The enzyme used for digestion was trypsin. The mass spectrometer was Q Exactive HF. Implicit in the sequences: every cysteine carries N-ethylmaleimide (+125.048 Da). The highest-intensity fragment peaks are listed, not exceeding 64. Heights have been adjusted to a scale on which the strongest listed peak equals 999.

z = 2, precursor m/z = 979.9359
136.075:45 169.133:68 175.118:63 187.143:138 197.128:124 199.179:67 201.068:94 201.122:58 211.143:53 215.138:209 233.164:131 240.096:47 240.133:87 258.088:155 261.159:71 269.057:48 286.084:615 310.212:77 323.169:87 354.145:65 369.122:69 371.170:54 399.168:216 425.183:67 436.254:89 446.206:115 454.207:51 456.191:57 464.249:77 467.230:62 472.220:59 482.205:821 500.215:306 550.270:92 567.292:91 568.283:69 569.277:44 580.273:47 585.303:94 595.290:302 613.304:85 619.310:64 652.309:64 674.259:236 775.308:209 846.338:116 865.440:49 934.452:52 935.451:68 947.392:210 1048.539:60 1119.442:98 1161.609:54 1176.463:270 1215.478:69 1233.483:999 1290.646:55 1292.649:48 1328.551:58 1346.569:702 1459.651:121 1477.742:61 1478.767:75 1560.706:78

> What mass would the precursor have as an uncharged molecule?
1957.857 Da. Working: subtract the proton mass 1.00728 from the m/z, then multiply by 2.

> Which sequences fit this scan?
GCITIIGGGDTATCCAK
Conf.: 99%
Other possibilities: none in contention

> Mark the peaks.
[(446.206, "y3"), (674.259, "y4"), (775.308, "y5"), (846.338, "y6"), (947.392, "y7"), (1119.442, "y9"), (1176.463, "y10"), (1233.483, "y11"), (1346.569, "y12"), (1459.651, "y13"), (1560.706, "y14"), (286.084, "b2"), (399.168, "b3"), (500.215, "b4"), (613.304, "b5"), (201.122, "y2-NH3"), (1215.478, "y11-H2O"), (1328.551, "y12-H2O"), (482.205, "b4-H2O"), (595.290, "b5-H2O"), (258.088, "a2"), (371.170, "a3"), (472.220, "a4"), (585.303, "a5"), (187.143, "int. IT-CO"), (197.128, "int. IT-H2O"), (215.138, "int. IT")]

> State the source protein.
Phosphoglycerate kinase 1 (Pgk1, P16617), residues 366 to 382 (other genes whose proteins hold it: 1).

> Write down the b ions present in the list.
b2, b3, b4 and b5.